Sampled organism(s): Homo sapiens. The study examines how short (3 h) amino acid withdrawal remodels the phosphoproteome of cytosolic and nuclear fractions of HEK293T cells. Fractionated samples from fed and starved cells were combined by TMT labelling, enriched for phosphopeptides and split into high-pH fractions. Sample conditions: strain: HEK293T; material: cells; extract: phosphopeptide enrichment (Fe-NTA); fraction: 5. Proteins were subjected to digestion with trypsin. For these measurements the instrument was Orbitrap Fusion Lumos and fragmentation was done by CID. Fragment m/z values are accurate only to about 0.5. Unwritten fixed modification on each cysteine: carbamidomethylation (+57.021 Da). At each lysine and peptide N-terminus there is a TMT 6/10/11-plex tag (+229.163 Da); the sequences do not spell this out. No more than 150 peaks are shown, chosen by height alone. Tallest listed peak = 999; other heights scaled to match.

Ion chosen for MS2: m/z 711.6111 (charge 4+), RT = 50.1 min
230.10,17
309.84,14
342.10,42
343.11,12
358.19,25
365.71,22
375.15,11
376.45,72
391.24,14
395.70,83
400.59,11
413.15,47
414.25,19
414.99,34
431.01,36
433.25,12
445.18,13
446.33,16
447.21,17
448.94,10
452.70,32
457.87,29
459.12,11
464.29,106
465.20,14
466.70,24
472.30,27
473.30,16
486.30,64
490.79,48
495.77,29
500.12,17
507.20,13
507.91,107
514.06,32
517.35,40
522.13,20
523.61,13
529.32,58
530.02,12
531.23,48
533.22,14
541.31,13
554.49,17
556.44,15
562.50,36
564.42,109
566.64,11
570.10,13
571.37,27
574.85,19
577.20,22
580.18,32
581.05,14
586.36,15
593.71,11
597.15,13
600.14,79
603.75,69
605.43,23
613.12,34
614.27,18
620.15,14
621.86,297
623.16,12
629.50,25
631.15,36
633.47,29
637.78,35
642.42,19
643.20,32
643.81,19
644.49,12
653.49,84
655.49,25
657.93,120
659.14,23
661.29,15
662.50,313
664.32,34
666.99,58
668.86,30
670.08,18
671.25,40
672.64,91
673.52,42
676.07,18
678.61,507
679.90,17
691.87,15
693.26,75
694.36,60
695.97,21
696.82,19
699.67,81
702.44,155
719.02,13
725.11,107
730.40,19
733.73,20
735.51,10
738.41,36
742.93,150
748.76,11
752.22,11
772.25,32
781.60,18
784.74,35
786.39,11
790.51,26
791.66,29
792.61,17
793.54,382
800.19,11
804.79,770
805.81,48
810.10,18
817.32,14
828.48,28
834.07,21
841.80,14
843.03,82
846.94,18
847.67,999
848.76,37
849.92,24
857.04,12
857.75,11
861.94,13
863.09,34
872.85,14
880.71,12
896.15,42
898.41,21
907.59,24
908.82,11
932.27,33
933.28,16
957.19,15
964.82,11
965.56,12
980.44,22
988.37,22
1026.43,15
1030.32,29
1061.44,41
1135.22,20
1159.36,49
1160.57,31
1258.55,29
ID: SQS(+79.97)ESSDEVTELDLSHGKK
Reliability: 55%
Other possibilities: SQSES(+79.97)SDEVTELDLSHGKK (confidence 25%); S(+79.97)QSESSDEVTELDLSHGKK (confidence 15%)
The fragments leave the site open.
Observed mass: 2842.415 Da
Peak annotations under the best match: y3++ = 395.70; y4++ = 464.29; y5++ = 507.91; y6++ = 564.42; y7++ = 621.86; y8++ = 678.61; y9++ = 742.93; y3+ = 790.51; y10++ = 793.54; b5+ = 828.48; y11++ = 843.03; y12++ = 907.59; b7+ = 1030.32; b8-H3PO4+ = 1061.44; b8+ = 1159.36; b9+ = 1258.55